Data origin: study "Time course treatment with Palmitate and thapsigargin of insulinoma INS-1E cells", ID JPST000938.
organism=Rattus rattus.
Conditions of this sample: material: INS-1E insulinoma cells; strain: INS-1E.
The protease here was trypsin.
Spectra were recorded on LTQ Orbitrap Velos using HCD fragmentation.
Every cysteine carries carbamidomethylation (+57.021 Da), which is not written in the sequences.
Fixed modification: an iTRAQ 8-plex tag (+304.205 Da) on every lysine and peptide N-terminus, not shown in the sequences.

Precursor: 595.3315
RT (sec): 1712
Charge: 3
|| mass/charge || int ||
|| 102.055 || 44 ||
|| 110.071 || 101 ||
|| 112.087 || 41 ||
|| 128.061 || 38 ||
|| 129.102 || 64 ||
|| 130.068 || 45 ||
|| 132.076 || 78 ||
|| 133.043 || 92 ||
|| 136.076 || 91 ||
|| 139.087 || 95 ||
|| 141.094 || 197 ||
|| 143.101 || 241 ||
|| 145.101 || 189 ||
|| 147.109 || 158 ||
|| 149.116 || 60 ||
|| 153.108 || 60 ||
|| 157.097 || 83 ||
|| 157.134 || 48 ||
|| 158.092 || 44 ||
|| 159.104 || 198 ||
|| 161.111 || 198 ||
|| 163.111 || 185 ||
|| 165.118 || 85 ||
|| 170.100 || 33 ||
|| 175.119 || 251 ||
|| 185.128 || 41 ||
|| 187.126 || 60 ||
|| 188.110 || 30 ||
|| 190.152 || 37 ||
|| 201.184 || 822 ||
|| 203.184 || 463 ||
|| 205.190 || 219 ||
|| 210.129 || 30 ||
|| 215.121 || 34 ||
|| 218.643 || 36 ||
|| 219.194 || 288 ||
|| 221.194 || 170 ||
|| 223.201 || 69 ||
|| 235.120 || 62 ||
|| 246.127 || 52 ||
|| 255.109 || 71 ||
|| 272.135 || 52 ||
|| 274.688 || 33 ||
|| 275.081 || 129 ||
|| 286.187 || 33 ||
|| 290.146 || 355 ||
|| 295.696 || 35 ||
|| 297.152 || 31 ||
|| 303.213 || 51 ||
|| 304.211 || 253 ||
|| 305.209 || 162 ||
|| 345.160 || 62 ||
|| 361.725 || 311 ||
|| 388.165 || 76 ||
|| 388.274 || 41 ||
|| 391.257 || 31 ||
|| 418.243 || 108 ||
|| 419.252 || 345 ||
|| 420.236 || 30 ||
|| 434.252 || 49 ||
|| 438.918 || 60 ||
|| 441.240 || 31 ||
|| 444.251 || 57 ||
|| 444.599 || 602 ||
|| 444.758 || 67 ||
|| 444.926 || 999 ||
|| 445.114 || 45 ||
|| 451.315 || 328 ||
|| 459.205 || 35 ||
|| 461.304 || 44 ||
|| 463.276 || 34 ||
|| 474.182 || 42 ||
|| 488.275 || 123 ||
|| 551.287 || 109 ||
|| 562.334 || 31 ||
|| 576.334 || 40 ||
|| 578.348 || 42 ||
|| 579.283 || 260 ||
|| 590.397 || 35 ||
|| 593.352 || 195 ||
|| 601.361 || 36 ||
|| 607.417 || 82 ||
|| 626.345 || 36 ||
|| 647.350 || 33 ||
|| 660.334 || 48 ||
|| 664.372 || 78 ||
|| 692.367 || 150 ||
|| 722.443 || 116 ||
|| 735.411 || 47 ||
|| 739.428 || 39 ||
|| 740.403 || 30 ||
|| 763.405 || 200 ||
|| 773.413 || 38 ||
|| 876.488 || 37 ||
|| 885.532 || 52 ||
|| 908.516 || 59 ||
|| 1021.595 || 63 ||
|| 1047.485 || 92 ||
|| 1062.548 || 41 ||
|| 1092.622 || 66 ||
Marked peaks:
- 112.087: imm(R-NH3)
- 133.043: imm(C(cam))
- 295.696: y2-NH3^2
- 304.211: y2^2
- 305.209: whole tag
- 345.160: int CLA
- 361.725: y3^2
- 391.257: a1
- 419.252: b1
- 451.315: y1
- 551.287: a2
- 579.283: b2
- 607.417: y2
- 664.372: a3
- 692.367: b3
- 722.443: y3
- 735.411: a4
- 763.405: b4
- 876.488: b5
- 1021.595: y6
- 1062.548: b7
- 1092.622: y7
Match: NCLALADDRK (prob. 99%)
Precursor error: -8.1 ppm
Backbone bonds with an ion: 8 of 9
Source protein: Core histone macro-H2A.1 (Macroh2a1, Q02874)
Neutral mass: 1782.973 Da
Residues the ladder does not order: A6-D7